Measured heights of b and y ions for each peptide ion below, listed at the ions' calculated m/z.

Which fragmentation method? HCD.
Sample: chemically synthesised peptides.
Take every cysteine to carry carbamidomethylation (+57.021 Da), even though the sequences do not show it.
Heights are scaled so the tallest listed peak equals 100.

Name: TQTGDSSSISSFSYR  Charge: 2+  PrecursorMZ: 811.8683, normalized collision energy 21
175.119 7 y1
230.114 83 b2
331.161 19 b3
338.182 4 y2
388.183 5 b4
425.214 19 y3
503.210 14 b5
572.283 9 y4
590.242 8 b6
659.315 20 y5
677.274 9 b7
697.315 45 y13²⁺
746.347 63 y6
761.344 9 y14²⁺
764.306 4 b8
859.431 29 y7
877.390 10 b9
946.463 29 y8
964.422 7 b10
1033.495 30 y9
1120.527 24 y10
1198.522 6 b12
1235.554 13 y11
1292.575 41 y12
1393.623 100 y13

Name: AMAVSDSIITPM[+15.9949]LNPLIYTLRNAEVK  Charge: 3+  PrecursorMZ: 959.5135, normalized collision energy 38
147.113 13 y1
203.085 100 b2
246.181 13 y2
274.122 90 b3
373.190 12 b4
460.222 7 b5
560.304 3 y5
575.249 2 b6
662.281 4 b7
708.914 6 y12²⁺
716.405 4 y6
765.936 4 y13²⁺
829.489 6 y7
930.537 11 y8
944.522 13 y16²⁺
1093.600 32 y9
1206.684 16 y10
1319.768 7 y11
1416.821 65 y12
1530.864 20 y13
1643.948 9 y14
1888.036 3 y16

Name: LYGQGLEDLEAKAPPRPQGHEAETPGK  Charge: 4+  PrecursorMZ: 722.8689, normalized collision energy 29
147.113 5 y1
204.134 4 y2
277.155 24 b2
301.187 29 y3
334.176 5 b3
402.235 7 y4
462.235 3 b4
500.923 1 y14³⁺
519.256 2 b5
590.980 2 y17³⁺
602.314 3 y6
632.340 1 b6
659.338 2 b12²⁺
671.689 5 y19³⁺
694.856 4 b13²⁺
702.355 5 y13²⁺
710.031 5 y20³⁺
750.881 37 y14²⁺
753.045 10 y21³⁺
786.400 19 y15²⁺
790.740 6 y22³⁺
809.747 42 y23³⁺
850.447 8 y16²⁺
852.433 9 y24³⁺
871.440 100 y25³⁺
876.410 2 b8
885.966 10 y17²⁺
925.795 22 y26³⁺
950.487 7 y18²⁺
1007.029 4 y19²⁺
1064.543 11 y20²⁺
1129.064 6 y21²⁺
1150.549 2 y11
1214.117 6 y23²⁺

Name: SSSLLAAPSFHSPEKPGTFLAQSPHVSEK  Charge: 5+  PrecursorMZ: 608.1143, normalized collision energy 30
147.113 48 y1
175.071 49 b2
262.103 31 b3
300.161 9 y5²⁺
348.687 21 y6²⁺
363.187 34 y3
375.187 23 b4
392.203 7 y7²⁺
456.233 21 y8²⁺
462.256 12 y4
488.271 16 b5
491.751 18 y9²⁺
499.928 40 y14³⁺
548.293 7 y10²⁺
565.290 18 b17³⁺
617.992 14 y17³⁺
630.346 20 b7
647.002 13 y18³⁺
692.688 16 y19³⁺
696.367 67 y6
706.346 12 b14²⁺
709.369 14 b21³⁺
749.388 59 y14²⁺
783.400 33 y7
803.073 100 y22³⁺
813.417 23 b24³⁺
813.436 23 y15²⁺
826.752 44 y23³⁺
847.431 16 b17²⁺
911.458 19 y8
926.484 14 y17²⁺
970.000 18 y18²⁺
982.495 33 y9

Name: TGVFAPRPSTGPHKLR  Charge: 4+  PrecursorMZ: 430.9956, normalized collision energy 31
159.076 17 b2
175.119 6 y1
208.653 1 y3²⁺
258.145 5 b3
277.182 2 y4²⁺
288.203 3 y2
325.708 6 y5²⁺
354.219 4 y6²⁺
404.743 1 y7²⁺
415.911 20 y11³⁺
416.298 7 y3
439.590 28 y12³⁺
448.259 1 y8²⁺
488.613 100 y13³⁺
496.785 3 y9²⁺
516.288 1 b15³⁺
521.635 16 y14³⁺
540.642 18 y15³⁺
553.357 5 y4
574.836 2 y10²⁺
623.362 62 y11²⁺
658.881 40 y12²⁺
707.431 1 y6
732.415 52 y13²⁺
808.479 1 y7
913.489 1 b9
992.564 3 y9

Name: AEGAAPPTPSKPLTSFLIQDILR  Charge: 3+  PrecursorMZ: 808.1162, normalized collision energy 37
175.119 24 y1
201.087 35 b2
258.108 73 b3
288.203 7 y2
329.146 38 b4
400.183 10 b5
401.287 38 y3
516.314 18 y4
644.373 46 y5
695.336 2 b8
708.417 3 y12²⁺
757.457 52 y6
772.464 8 y13²⁺
864.506 14 y15²⁺
870.541 36 y7
915.030 5 y16²⁺
963.557 6 y17²⁺
1012.083 84 y18²⁺
1017.609 18 y8
1047.602 2 y19²⁺
1104.641 26 y9
1111.631 2 y21²⁺
1205.689 23 y10
1318.773 6 y11
1415.826 100 y12
1543.921 4 y13
1630.953 4 y14
1728.005 21 y15
1829.053 5 y16
1926.106 3 y17

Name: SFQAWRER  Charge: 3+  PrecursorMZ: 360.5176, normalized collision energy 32
175.119 59 y1
230.635 3 y3²⁺
235.108 5 b2
304.162 21 y2
323.675 13 y4²⁺
359.193 50 y5²⁺
423.222 100 y6²⁺
460.263 2 y3
496.757 32 y7²⁺
646.342 4 y4
717.379 4 y5
845.438 1 y6

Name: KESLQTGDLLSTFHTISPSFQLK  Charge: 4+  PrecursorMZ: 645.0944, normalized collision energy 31
147.113 56 y1
173.092 11 b3²⁺
258.145 19 b2
260.197 18 y2
360.208 11 y6²⁺
430.211 15 b8²⁺
458.261 27 b4
498.265 28 y13³⁺
579.319 28 y10²⁺
586.320 39 b5
622.356 14 y5
719.409 47 y6
746.893 100 y13²⁺
803.435 62 y14²⁺
806.441 48 y7
829.923 13 b15²⁺
859.416 89 b8
859.977 17 y15²⁺
917.491 14 y16²⁺
919.525 32 y8
946.002 13 y17²⁺
972.500 64 b9
996.525 46 y18²⁺
1020.572 45 y9
1060.555 21 y19²⁺
1157.631 16 y10